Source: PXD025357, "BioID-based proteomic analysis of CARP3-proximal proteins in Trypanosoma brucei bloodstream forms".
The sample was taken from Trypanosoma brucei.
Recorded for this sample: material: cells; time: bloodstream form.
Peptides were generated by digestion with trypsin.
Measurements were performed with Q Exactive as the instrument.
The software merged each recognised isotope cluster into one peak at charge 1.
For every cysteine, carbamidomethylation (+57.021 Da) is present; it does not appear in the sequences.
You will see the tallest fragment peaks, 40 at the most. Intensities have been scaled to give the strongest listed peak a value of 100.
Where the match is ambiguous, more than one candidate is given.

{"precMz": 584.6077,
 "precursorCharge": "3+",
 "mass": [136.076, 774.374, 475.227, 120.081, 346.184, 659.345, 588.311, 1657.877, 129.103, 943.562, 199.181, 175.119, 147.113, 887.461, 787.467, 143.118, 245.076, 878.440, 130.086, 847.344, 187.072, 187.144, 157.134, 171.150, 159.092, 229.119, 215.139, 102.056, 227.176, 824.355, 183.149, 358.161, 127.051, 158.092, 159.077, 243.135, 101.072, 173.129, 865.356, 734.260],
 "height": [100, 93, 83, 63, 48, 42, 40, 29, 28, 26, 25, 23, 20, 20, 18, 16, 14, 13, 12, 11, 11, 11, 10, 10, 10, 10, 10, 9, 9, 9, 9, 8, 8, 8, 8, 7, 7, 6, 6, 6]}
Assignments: imm(E) 102.056, imm(Y) 136.076, y1-NH3 158.092, int AD-CO 159.077, y1 175.119, int AD 187.072, int LI-CO 199.181, int EL-CO 215.139, int LI 227.176, int ID 229.119, int EL 243.135, int DE 245.076, y3 346.184, int DEL 358.161, y4 475.227, y5 588.311, y6 659.345, b7-H2O 734.260, y7 774.374, b8-H2O 847.344, b8 865.356, y8 887.461
Match: GDYTADELIDAIEGNR
Confidence in the match: 90%
Mods: none
Precursor error: +0.2 ppm
Bond coverage: 7 of 15
Neutral mass: 1750.801 Da
Residues whose order the peaks leave open: G1-L8, G14-N15